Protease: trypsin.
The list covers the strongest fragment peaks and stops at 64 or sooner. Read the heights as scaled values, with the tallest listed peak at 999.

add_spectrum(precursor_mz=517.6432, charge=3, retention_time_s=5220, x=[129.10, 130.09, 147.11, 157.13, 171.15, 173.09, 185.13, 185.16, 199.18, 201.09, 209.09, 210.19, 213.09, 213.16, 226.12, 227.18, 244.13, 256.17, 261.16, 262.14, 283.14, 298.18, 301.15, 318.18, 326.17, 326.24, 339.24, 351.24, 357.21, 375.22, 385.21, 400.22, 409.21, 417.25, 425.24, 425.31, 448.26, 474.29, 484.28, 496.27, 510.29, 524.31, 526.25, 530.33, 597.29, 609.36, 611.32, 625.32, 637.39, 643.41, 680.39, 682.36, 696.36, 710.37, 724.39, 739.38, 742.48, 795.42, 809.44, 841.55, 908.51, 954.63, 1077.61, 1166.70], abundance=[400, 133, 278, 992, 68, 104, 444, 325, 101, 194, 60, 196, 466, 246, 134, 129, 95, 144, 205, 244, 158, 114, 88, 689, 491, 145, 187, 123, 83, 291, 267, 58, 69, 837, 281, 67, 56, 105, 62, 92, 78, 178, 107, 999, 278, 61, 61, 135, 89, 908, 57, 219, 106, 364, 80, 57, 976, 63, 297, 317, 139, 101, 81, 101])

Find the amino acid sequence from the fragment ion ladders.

The precursor has m/z 517.6432 and charge 3+, which gives a neutral mass of 1549.908 Da.

y series read C-terminus first; origin at water plus a proton (19.018):
y1 147.11: +128.09 = K
y2 261.16: +114.05 = N
y3 318.18: +57.02 = G
y4 417.25: +99.07 = V
y5 530.33: +113.08 = L/I
y6 643.41: +113.08 = L/I
y7 742.48: +99.07 = V
y8 841.55: +99.07 = V
y9 954.63: +113.08 = L/I
y11 1166.70: +212.07 = maybe D + P; order not shown
MH+ exceeds the last y ion by 384.22, corresponding to an unresolved gap

b ladder (N-terminus first), start = proton (1.007):
b2 185.13: +184.12 = maybe A + L/I; order not shown
b3 256.17: +71.04 = A
b4 385.21: +129.04 = E
b6 597.29: +212.08 = maybe D + P; order not shown
b7 710.37: +113.08 = L/I
b8 809.44: +99.07 = V
b9 908.51: +99.07 = V

That gives <gap 184.12>AE<gap 212.08>LVVLLVGNK; these steps do not settle the rest. Leu and Ile weigh the same, so both are written L.

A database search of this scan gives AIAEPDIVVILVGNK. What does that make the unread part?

184.12 Da is AI, whose residues add up to 184.121.
212.08 Da is PD, whose residues add up to 212.080.
Calculated mass 1549.908 Da; observed 1549.908 Da.

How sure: 99%
Fragment ions: 129.10: y1-H2O+; 130.09: y1-NH3+; 147.11: y1+; 157.13: a2+; 173.09: AE-CO internal; 185.13: b2+; 185.16: IV-CO internal; 199.18: IL-CO internal; 201.09: AE internal; 213.09: PD internal; 213.16: IV internal; 227.18: IL internal; 244.13: y2-NH3+; 256.17: b3+; 261.16: y2+; 301.15: y3-NH3+; 318.18: y3+; 326.17: PDI internal; 357.21: a4+; 385.21: b4+; 400.22: y4-NH3+; 417.25: y4+; 425.24: PDIV internal; 425.31: IVVI internal; 524.31: PDIVV internal; 530.33: y5+; 597.29: b6+; 637.39: PDIVVI internal; 643.41: y6+; 710.37: b7+; 742.48: y7+; 809.44: b8+; 841.55: y8+; 908.51: b9+; 954.63: y9+; 1166.70: y11+